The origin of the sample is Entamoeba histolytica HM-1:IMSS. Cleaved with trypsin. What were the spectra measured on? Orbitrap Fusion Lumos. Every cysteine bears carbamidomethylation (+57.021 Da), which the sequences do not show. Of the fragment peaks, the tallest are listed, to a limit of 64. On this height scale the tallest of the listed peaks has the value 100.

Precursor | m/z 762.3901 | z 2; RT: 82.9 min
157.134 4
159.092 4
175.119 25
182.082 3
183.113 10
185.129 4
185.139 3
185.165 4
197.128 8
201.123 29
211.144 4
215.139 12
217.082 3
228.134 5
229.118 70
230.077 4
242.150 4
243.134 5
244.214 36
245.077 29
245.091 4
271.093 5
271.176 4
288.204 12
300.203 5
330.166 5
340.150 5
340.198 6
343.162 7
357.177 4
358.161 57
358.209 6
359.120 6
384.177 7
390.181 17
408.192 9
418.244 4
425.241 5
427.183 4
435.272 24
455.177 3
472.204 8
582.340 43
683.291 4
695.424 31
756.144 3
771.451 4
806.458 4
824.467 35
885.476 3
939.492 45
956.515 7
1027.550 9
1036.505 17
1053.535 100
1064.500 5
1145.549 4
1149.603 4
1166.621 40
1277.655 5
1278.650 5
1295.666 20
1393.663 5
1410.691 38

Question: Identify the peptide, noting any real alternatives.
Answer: IDELNDEIFFLR
Estimated confidence: very strong

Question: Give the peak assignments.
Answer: {"175.119": "y(1)", "201.123": "a(2)", "215.139": "int. EL-CO", "217.082": "int. DE-CO", "228.134": "int. LN", "229.118": "b(2)", "230.077": "int. ND", "243.134": "int. EL", "245.077": "int. DE", "271.176": "y(2)-NH3", "288.204": "y(2)", "330.166": "a(3)", "340.150": "b(3)-H2O", "343.162": "int. LND", "357.177": "int. ELN", "358.161": "b(3)", "359.120": "int. NDE", "418.244": "y(3)-NH3", "435.272": "y(3)", "472.204": "int. DELN", "582.340": "y(4)", "683.291": "b(6)-NH3", "695.424": "y(5)", "806.458": "y(6)-H2O", "824.467": "y(6)", "939.492": "y(7)", "1036.505": "y(8)-NH3", "1053.535": "y(8)", "1149.603": "y(9)-NH3", "1166.621": "y(9)", "1277.655": "y(10)-H2O", "1278.650": "y(10)-H2O+i", "1295.666": "y(10)", "1393.663": "y(11)-NH3", "1410.691": "y(11)"}

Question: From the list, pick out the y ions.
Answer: y1, y2, y3, y4, y5, y6, y7, y8, y9, y10 and y11.

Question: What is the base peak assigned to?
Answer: Ion: y(8). m/z: 1053.535. Corresponds to the last 8 residues (NDEIFFLR), charge 1+.